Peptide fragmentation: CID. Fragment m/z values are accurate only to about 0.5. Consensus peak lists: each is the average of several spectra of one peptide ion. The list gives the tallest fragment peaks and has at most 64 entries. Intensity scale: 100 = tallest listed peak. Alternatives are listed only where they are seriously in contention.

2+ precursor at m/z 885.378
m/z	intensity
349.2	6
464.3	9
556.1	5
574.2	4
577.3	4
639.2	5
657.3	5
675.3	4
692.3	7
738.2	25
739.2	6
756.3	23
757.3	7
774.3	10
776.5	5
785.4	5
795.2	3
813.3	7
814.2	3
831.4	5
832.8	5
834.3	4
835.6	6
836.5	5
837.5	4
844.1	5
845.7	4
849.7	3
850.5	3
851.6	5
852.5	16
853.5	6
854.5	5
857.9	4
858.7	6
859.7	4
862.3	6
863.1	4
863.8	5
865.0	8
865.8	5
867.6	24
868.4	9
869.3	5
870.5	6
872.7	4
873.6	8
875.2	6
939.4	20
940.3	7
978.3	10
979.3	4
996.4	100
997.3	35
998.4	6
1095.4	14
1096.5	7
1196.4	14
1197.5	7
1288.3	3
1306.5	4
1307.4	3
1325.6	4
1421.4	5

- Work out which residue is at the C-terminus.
  Arginine, R.

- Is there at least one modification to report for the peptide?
  Yes. Modification list: carbamidomethylation on C10.

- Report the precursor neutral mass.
  Multiplying (m/z − 1.00728) by 2 gives a neutral mass of 1768.741 Da.

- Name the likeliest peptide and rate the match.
  1. TVDEETVGSC(cam)DLDSSR - confident

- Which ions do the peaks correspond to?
  349.2 y3
464.3 y4
556.1 b5-18
574.2 b5
577.3 y5
657.3 b6-18
692.3 y6
756.3 b7-18
757.3 b7-18 13C
774.3 b7
785.4 y14(2+)
813.3 b8-18
814.2 b8-18 13C
831.4 b8
834.3 y7-18
852.5 y7
853.5 y7 13C
939.4 y8
940.3 y8 13C
978.3 y9-18
996.4 y9
997.3 y9 13C
1095.4 y10
1096.5 y10 13C
1196.4 y11
1197.5 y11 13C
1306.5 b12
1325.6 y12

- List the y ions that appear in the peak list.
  y3, y4, y5, y6, y7, y8, y9, y10, y11, y12 and y14.

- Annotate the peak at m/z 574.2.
  The peak at m/z 574.2 is the ion b5, which here means the first 5 residues (TVDEE), charge 1+.

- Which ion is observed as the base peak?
  The ion y9 accounts for m/z 996.4: the last 9 residues (GSCDLDSSR), charge 1+.

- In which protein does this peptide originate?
  DnaJ homolog subfamily C member 16 (Dnajc16, Q5FVM7), residues 713 to 728.